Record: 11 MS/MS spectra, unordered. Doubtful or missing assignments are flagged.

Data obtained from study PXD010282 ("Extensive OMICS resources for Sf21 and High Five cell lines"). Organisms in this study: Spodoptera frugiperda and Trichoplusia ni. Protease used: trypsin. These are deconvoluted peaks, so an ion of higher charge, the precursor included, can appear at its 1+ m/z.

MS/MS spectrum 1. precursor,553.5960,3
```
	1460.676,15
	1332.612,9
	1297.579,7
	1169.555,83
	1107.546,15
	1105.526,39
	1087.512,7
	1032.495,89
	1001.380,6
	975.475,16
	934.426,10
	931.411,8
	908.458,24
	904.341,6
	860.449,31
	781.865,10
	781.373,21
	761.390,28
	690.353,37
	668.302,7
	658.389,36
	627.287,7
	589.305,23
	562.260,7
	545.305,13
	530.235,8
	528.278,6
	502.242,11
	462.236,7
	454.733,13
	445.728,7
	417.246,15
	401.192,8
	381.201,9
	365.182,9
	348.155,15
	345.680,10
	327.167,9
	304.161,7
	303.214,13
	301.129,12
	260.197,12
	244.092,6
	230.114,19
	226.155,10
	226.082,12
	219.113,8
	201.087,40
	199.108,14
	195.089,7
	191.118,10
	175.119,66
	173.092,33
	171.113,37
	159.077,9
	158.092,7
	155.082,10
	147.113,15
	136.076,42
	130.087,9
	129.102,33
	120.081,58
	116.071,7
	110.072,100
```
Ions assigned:
* 175.119 = y1 +R
* 304.161 = y2 +E
* 417.246 = y3 +L
* 545.305 = y4 +Q
* 658.389 = y5 +L
* 860.449 = y7 +SD
* 975.475 = y8 +D
* 1032.495 = y9 +G
* 1169.555 = y10 +H
* 1332.612 = y11 +Y
* 1460.676 = y13 +GA
* 781.373 = y14^2+ +T
* 199.108 = b2 +PT
* 327.167 = b4 +GA
* 627.287 = b6 +YH
* 158.092 = y1-17
* 528.278 = y4-17
* 171.113 = a2
* 159.077 = int TG
* 195.089 = int HG
* 230.114 = int TGA
* 301.129 = int YH
* 110.072 = imm H
* 136.076 = imm Y
Rank 1: PTGAYHGDSDLQLER - 99%
Modifications: none; Explained intensity: 52%; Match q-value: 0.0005; Measured neutral mass: 1657.766 Da; Order not fixed by the main ion series: G3-A4, S9-D10

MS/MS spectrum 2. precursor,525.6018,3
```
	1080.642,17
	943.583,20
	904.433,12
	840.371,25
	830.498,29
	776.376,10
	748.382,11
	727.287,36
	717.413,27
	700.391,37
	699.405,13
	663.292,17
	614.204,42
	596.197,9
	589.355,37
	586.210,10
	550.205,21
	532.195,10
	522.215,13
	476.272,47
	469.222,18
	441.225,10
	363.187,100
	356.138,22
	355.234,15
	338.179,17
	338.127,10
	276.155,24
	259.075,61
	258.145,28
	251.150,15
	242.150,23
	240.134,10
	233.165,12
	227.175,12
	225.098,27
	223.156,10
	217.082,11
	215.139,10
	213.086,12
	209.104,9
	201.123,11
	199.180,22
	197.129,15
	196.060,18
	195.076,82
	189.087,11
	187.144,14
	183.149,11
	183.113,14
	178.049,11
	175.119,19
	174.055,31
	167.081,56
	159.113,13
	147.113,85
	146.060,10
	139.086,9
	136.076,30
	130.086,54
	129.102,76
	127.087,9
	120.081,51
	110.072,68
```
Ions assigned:
* 147.113 = y1 +K
* 276.155 = y2 +E
* 363.187 = y3 +S
* 476.272 = y4 +I
* 589.355 = y5 +L
* 717.413 = y6 +Q
* 830.498 = y7 +I
* 943.583 = y8 +L
* 1080.642 = y9 +H
* 129.102 = y1-18
* 130.086 = y1-17
* 258.145 = y2-18
* 699.405 = y6-18
* 700.391 = y6-17
* 213.086 = b2-64
* 259.075 = b2-18
* 614.204 = b5-18
* 727.287 = b6-18
* 840.371 = b7-18
* 183.113 = int IS-18
* 189.087 = int SE-28
* 199.180 = int LI-28
* 201.123 = int IS
* 217.082 = int SE
* 223.156 = int HL-28
* 225.098 = int SH
* 227.175 = int LI
* 242.150 = int IQ
* 251.150 = int HL
* 338.127 = int MSH-18
* 355.234 = int LIQ
* 356.138 = int MSH
* 469.222 = int MSHL
* 110.072 = imm H
Rank 1: EM(ox)MSHLIQLISEK - 90%; or EMM(ox)SHLIQLISEK - 5%
Too few site-determining ions to place the modification firmly.
Modifications: oxidation on M2; Explained intensity: 65%; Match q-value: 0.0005; Measured neutral mass: 1573.784 Da; Order not fixed by the main ion series: E1-S4

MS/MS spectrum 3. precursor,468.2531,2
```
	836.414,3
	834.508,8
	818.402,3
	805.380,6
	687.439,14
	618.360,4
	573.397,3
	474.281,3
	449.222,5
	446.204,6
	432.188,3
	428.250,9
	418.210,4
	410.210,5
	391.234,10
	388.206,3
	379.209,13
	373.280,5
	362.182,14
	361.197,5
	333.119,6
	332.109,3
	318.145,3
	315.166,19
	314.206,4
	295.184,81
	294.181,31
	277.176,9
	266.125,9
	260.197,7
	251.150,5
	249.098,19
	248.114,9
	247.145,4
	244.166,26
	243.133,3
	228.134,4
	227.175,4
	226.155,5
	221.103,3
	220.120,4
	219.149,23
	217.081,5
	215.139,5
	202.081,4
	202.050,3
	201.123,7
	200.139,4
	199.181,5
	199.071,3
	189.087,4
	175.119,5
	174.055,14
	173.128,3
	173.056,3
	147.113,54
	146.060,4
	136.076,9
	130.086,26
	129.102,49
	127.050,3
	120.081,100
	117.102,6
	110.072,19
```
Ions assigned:
* 147.113 = y1 +K
* 244.166 = y2 +P
* 391.234 = y3 +F
* 618.360 = y5 +NI
* 318.145 = b2 +VW(diox)
* 432.188 = b3 +N
* 129.102 = y1-18
* 130.086 = y1-17
* 226.155 = y2-18
* 410.210 = y6-17^2+
* 446.204 = int W(diox)NI
* 120.081 = imm F
Rank 1: VW(diox)NIFPK - 90%
Modifications: dioxidation on W2; Explained intensity: 40%; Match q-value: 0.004; Measured neutral mass: 934.492 Da; Order not fixed by the main ion series: V1-W2

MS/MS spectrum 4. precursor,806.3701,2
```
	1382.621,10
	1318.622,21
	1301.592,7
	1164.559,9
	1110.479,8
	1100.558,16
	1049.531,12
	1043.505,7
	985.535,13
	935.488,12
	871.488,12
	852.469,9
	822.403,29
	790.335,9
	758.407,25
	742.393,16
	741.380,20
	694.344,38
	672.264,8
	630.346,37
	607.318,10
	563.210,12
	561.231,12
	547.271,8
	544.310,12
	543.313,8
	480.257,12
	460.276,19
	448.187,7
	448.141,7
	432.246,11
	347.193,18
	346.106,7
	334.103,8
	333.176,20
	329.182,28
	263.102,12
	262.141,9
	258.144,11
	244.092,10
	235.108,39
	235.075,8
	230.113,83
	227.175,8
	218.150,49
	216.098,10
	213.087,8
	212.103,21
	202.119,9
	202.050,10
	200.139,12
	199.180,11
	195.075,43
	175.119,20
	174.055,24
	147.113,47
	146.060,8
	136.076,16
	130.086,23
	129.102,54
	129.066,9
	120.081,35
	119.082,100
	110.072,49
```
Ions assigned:
* 147.113 = y1 +K
* 218.150 = y2 +A
* 347.193 = y3 +E
* 460.276 = y4 +L
* 607.318 = y5 +M(ox)
* 694.344 = y6 +S
* 822.403 = y7 +Q
* 935.488 = y8 +I
* 1049.531 = y9 +N
* 1164.559 = y10 +D
* 1382.621 = y11 +W(diox)
* 230.113 = b2 +TQ
* 448.187 = b3 +W(diox)
* 563.210 = b4 +D
* 790.335 = b6 +NI
* 129.102 = y1-18
* 130.086 = y1-17
* 200.139 = y2-18
* 329.182 = y3-18
* 543.313 = y5-64
* 630.346 = y6-64
* 758.407 = y7-64
* 871.488 = y8-64
* 985.535 = y9-64
* 1100.558 = y10-64
* 1318.622 = y11-64
* 212.103 = b2-18
* 213.087 = b2-17
* 202.119 = a2
* 561.231 = int W(diox)DNI
Rank 1: TQW(diox)DNIQSM(ox)LEAK - 90%
Modifications: dioxidation on W3 and oxidation on M9; Explained intensity: 53%; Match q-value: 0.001; Measured neutral mass: 1610.726 Da; Order not fixed by the main ion series: T1-Q2

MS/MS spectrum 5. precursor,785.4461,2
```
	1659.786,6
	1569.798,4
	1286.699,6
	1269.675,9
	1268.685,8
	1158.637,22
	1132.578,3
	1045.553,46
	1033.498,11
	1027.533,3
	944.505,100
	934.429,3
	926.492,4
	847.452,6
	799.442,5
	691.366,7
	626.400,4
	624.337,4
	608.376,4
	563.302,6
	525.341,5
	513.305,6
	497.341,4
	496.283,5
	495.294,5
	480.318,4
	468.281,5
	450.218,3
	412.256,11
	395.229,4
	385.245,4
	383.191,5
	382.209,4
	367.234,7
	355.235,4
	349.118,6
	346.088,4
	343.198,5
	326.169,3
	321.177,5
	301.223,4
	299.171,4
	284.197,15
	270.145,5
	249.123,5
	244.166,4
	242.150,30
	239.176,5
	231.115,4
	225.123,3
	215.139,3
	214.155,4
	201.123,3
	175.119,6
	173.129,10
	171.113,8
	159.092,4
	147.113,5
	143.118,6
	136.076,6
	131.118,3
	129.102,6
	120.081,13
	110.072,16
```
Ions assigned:
* 147.113 = y1 +K
* 321.177 = y3 +SS
* 450.218 = y4 +E
* 563.302 = y5 +L
* 691.366 = y6 +Q
* 847.452 = y8 +GV
* 944.505 = y9 +P
* 1045.553 = y10 +T
* 1158.637 = y11 +L
* 1286.699 = y12 +Q
* 171.113 = b2 +GL
* 284.197 = b3 +I
* 412.256 = b4 +Q
* 525.341 = b5 +L
* 129.102 = y1-18
* 926.492 = y9-18
* 1027.533 = y10-18
* 1268.685 = y12-18
* 1269.675 = y12-17
* 395.229 = b4-17
* 608.376 = b6-18
* 143.118 = a2
* 214.155 = int IQ-28
* 215.139 = int LT
* 242.150 = int IQ
* 343.198 = int QLT
* 355.235 = int LIQ
* 382.209 = int PGVQ
* 495.294 = int PGVQL
* 624.337 = int PGVQLE
Rank 1: GLIQLTPGVQLESSK - 99%
Modifications: none; Explained intensity: 66%; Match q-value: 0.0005; Measured neutral mass: 1568.878 Da; Order not fixed by the main ion series: G1-L2, G8-V9

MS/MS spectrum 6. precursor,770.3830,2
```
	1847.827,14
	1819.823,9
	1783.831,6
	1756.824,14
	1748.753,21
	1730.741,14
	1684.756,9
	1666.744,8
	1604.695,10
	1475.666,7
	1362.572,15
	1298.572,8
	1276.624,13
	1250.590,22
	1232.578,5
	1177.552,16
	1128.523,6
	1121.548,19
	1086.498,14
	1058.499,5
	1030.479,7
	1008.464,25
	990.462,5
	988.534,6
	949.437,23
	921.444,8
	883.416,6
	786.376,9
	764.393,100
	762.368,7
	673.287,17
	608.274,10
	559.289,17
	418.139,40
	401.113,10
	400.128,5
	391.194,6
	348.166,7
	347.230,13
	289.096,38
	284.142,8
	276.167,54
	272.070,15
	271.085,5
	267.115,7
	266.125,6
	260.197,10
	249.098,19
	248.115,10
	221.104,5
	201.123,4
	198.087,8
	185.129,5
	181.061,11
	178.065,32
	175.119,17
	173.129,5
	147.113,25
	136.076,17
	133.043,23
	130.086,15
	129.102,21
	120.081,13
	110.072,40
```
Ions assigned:
* 175.119 = y1 +R
* 608.274 = b5
* 1008.464 = b9
* 1121.548 = b10 +L
* 1250.590 = b11 +E
* 990.462 = b9-18
* 1232.578 = b11-18
* 136.076 = imm Y
Rank 1: LEMYAALSELENR as its M+1 isotope - 20%; or QHEDDLEQLVSVK - 10%
Different peptides fit this precursor.
Measured neutral mass: 1538.751 Da (M+1 peak)

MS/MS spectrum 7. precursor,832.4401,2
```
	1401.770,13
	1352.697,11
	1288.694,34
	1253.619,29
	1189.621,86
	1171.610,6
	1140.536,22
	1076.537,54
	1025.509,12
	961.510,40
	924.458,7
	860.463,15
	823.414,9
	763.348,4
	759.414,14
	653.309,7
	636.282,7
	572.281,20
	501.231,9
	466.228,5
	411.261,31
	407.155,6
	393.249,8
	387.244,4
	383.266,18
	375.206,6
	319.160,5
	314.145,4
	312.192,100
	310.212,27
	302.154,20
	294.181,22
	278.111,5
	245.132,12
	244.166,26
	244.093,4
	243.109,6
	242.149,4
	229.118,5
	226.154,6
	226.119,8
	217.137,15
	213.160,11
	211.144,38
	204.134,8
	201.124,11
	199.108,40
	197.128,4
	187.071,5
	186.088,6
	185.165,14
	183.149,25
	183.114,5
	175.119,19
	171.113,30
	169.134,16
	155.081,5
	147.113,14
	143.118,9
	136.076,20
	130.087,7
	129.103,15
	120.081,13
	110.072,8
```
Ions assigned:
* 175.119 = y1 +R
* 653.309 = y4 +W(diox)LM(ox)
* 823.414 = y6 +GL
* 924.458 = y7 +T
* 1025.509 = y8 +T
* 1140.536 = y9 +D
* 1253.619 = y10 +L
* 1352.697 = y11 +V
* 199.108 = b2 +TP
* 312.192 = b3 +L
* 411.261 = b4 +V
* 636.282 = y4-17
* 759.414 = y6-64
* 860.463 = y7-64
* 961.510 = y8-64
* 1076.537 = y9-64
* 1189.621 = y10-64
* 1288.694 = y11-64
* 1401.770 = y12-64
* 294.181 = b3-18
* 393.249 = b4-18
* 171.113 = a2
* 383.266 = a4
* 310.212 = int PLV
Rank 1: TPLVLDTTGLW(diox)LM(ox)R - 85%
Modifications: dioxidation on W11 and oxidation on M13; Explained intensity: 61%; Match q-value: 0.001; Measured neutral mass: 1662.866 Da; Order not fixed by the main ion series: T1-P2, G9-L10, W11-M13

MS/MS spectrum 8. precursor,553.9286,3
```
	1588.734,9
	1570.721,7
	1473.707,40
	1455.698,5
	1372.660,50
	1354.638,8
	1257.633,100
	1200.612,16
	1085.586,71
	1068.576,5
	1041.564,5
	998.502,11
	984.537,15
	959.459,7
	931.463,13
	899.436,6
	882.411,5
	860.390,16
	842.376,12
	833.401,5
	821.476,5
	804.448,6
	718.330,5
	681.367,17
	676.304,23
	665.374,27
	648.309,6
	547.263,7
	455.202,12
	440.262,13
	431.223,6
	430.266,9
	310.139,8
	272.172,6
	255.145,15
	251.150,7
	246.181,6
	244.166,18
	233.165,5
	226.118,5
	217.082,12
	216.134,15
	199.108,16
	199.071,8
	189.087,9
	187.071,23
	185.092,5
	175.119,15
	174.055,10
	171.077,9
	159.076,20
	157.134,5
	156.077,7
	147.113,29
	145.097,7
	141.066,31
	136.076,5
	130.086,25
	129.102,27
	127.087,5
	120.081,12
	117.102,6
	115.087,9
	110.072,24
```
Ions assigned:
* 175.119 = y1 +R
* 272.172 = y2 +P
* 440.262 = y4 +PA
* 665.374 = y6 +PQ
* 821.476 = y7 +R
* 984.537 = y8 +Y
* 1085.586 = y9 +T
* 1200.612 = y10 +D
* 1257.633 = y11 +G
* 1372.660 = y12 +D
* 1473.707 = y13 +T
* 1588.734 = y14 +D
* 187.071 = b2 +AD
* 255.145 = y2-17
* 804.448 = y7-17
* 1354.638 = y12-18
* 1455.698 = y13-18
* 1570.721 = y14-18
* 159.076 = a2
* 189.087 = int DT-28
* 199.071 = int DT-18
* 217.082 = int DT
* 226.118 = int PQ
* 136.076 = imm Y
Rank 1: ADTDGDTYRPQPAPR - 99%
Modifications: none; Explained intensity: 52%; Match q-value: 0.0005; Organism: Spodoptera frugiperda; Measured neutral mass: 1658.764 Da; Order not fixed by the main ion series: P10-Q11, P12-A13

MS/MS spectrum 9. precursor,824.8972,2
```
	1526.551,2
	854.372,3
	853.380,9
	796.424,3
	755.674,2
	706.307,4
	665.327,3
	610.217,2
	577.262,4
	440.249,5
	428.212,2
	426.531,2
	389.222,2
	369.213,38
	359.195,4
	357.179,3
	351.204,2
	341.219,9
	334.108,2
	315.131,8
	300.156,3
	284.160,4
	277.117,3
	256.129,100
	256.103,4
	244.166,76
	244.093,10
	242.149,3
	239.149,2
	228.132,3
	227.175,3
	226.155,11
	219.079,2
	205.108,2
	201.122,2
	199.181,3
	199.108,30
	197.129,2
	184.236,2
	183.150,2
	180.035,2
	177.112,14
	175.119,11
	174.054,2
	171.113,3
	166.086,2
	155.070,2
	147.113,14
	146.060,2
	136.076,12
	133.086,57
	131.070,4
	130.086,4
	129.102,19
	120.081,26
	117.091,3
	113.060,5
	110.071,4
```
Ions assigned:
* 147.113 = y1 +K
* 244.166 = y2 +P
* 359.195 = y3 +D
* 577.262 = y5 +SM
* 706.307 = y6 +E
* 853.380 = y7 +F
* 199.108 = b2 +(fo)-LG
* 256.129 = b3 +G
* 369.213 = b4 +L
* 440.249 = b5 +A
* 796.424 = b8 +DQI
* 129.102 = y1-18
* 130.086 = y1-17
* 226.155 = y2-18
* 351.204 = b4-18
* 665.327 = b7-18
* 171.113 = a2
* 228.132 = a3
* 341.219 = a4
* 219.079 = int SM
* 242.149 = int QI
* 244.093 = int DQ
* 277.117 = int FE
* 300.156 = int LAD
* 315.131 = int ADQ
* 334.108 = int SMD
* 357.179 = int DQI
* 428.212 = int LADQ
* 120.081 = imm F
Rank 1: (fo)-LGGLADQIFESMDPK - 90%
Modifications: formylation on the N-terminus; Explained intensity: 71%; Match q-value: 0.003; Measured neutral mass: 1647.780 Da; Order not fixed by the main ion series: L1-G2, D6-I8, S11-M12

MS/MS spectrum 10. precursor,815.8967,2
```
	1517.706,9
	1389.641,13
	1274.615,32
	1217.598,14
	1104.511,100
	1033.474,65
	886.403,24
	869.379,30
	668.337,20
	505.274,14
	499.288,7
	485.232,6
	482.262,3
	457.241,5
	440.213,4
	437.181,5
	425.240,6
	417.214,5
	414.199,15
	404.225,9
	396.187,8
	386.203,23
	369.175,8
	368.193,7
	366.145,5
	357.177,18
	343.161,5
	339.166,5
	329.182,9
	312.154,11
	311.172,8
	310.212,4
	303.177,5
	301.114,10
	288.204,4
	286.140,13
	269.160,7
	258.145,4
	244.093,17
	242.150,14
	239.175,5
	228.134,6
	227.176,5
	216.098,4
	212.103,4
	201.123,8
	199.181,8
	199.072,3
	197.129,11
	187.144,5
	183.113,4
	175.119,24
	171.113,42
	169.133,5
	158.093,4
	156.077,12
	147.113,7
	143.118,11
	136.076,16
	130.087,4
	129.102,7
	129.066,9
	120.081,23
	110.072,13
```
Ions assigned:
* 175.119 = y1 +R
* 303.177 = y2 +Q
* 404.225 = y3 +T
* 505.274 = y4 +T
* 668.337 = y5 +Y
* 886.403 = y6 +W(diox)
* 1033.474 = y7 +F
* 1104.511 = y8 +A
* 1217.598 = y9 +L
* 1274.615 = y10 +G
* 1389.641 = y11 +D
* 1517.706 = y13 +GA
* 171.113 = b2 +IG
* 242.150 = b3 +A
* 357.177 = b4 +D
* 414.199 = b5 +G
* 158.093 = y1-17
* 869.379 = y6-17
* 339.166 = b4-18
* 396.187 = b5-18
* 143.118 = a2
* 329.182 = a4
* 386.203 = a5
* 129.066 = int GA
* 244.093 = int GAD
* 286.140 = int DGL
* 301.114 = int GADG
* 366.145 = int FW(diox)
* 437.181 = int AFW(diox)
* 120.081 = imm F
* 136.076 = imm Y
Rank 1: IGADGLAFW(diox)YTTQR - 90%
Modifications: dioxidation on W9; Explained intensity: 75%; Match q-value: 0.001; Measured neutral mass: 1629.779 Da; Order not fixed by the main ion series: none

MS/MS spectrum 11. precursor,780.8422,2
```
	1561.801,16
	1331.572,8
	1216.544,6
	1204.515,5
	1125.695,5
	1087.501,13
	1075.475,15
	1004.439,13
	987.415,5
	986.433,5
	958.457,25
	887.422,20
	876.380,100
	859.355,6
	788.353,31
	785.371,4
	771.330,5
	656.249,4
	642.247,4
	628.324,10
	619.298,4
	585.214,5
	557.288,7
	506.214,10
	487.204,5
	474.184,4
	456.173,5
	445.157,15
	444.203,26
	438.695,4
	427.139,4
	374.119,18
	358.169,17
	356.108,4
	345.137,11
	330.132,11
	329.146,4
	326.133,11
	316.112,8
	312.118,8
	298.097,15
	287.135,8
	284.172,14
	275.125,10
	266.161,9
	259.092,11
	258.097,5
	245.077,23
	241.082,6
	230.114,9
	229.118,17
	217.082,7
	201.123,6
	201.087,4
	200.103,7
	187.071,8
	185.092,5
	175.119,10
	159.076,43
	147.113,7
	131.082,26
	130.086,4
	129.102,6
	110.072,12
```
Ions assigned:
* 147.113 = y1 +K
* 284.172 = y2 +H
* 444.203 = y3 +C(cam)
* 557.288 = y4 +I
* 628.324 = y5 +A
* 788.353 = y6 +C(cam)
* 887.422 = y7 +V
* 958.457 = y8 +A
* 1087.501 = y9 +E
* 1216.544 = y10 +E
* 1331.572 = y11 +D
* 159.076 = b2 +SA
* 230.114 = b3 +A
* 345.137 = b4 +D
* 474.184 = b5 +E
* 129.102 = y1-18
* 130.086 = y1-17
* 266.161 = y2-18
* 771.330 = y6-17
* 456.173 = b5-18
* 585.214 = b6-18
* 656.249 = b7-18
* 131.082 = a2
* 312.118 = int EEA-18
* 316.112 = int ADE
* 330.132 = int EEA
* 356.108 = int DEE-18
* 374.119 = int DEE
* 445.157 = int ADEE
* 110.072 = imm H
Rank 1: SAADEEAVC(cam)AIC(cam)HK - 99%
Modifications: carbamidomethylation on C9 and carbamidomethylation on C12; Explained intensity: 50%; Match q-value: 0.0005; Measured neutral mass: 1559.670 Da; Order not fixed by the main ion series: S1-A2